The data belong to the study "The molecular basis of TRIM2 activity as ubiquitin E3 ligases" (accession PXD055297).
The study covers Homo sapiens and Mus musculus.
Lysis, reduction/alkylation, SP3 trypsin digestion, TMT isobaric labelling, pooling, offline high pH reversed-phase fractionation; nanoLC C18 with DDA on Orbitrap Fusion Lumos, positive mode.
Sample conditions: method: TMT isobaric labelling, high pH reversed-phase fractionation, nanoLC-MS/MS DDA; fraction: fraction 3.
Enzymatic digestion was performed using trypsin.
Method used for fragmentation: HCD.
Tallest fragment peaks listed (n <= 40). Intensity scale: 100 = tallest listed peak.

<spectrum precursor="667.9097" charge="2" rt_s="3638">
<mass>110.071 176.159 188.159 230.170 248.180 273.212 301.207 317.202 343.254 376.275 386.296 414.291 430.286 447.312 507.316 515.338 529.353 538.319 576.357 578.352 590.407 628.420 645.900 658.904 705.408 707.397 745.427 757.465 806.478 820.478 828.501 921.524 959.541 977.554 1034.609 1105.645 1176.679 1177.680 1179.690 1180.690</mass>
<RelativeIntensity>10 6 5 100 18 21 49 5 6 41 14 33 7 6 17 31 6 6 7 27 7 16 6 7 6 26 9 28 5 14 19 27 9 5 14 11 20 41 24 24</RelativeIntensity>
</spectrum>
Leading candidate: (+229.16)-AITIEAMK(+229.16)
Assignment confidence: confident
Share of listed intensity explained: 67% | Backbone bonds with an ion: 7 of 7 | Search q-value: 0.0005 | Specificity: one end was not made by the enzyme | Order not shown by the fragments: none
Matched peaks:
| m/z | ion |
|---|---|
| 230.170 | whole tag |
| 273.212 | a1 |
| 301.207 | b1 |
| 376.275 | y1 |
| 386.296 | a2 |
| 414.291 | b2 |
| 507.316 | y2 |
| 515.338 | b3 |
| 578.352 | y3 |
| 628.420 | b4 |
| 658.904 | p-H2O^2+ |
| 707.397 | y4 |
| 757.465 | b5 |
| 820.478 | y5 |
| 828.501 | b6 |
| 921.524 | y6 |
| 959.541 | b7 |
| 1034.609 | y7 |